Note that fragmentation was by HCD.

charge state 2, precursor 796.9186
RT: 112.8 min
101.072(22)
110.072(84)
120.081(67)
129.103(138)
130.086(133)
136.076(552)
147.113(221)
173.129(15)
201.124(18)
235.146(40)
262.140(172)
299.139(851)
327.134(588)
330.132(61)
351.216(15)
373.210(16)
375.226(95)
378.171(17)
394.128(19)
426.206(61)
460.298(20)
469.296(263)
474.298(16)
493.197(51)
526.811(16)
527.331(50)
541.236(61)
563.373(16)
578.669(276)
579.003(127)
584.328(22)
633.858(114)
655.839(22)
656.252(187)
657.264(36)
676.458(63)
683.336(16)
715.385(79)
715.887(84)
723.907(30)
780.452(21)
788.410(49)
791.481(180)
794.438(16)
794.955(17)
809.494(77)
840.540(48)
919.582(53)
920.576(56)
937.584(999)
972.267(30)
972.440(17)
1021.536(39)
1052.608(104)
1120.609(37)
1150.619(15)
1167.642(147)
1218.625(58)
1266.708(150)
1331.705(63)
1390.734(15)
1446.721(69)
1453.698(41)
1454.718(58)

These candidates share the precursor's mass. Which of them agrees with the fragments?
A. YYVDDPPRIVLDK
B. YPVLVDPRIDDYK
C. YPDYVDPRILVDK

The answer is YYVDDPPRIVLDK, option A. Ion matches (b and y): 21 for A, 3 for B and 7 for C.

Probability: 99%
Peak assignments: y1-H2O+ = 129.103 | y1-NH3+ = 130.086 | imm. Y = 136.076 | y1+ = 147.113 | y2+ = 262.140 | a2+ = 299.139 | b2+ = 327.134 | internal VDD = 330.132 | internal PPR = 351.216 | y3+ = 375.226 | internal YVD = 378.171 | b3+ = 426.206 | y8-H2O++ = 460.298 | y8++ = 469.296 | y4+ = 474.298 | internal YVDD = 493.197 | y9++ = 526.811 | b4+ = 541.236 | y10++ = 584.328 | y11++ = 633.858 | b5+ = 656.252 | internal PPRIVL = 676.458 | y12++ = 715.385 | y12++ 13C = 715.887 | prec-NH3++ = 788.410 | y7+ = 840.540 | y8-H2O+ = 919.582 | y8+ = 937.584 | y9+ = 1052.608 | y10-NH3+ = 1150.619 | y10+ = 1167.642 | b10+ = 1218.625 | y11+ = 1266.708 | b11+ = 1331.705 | b12+ = 1446.721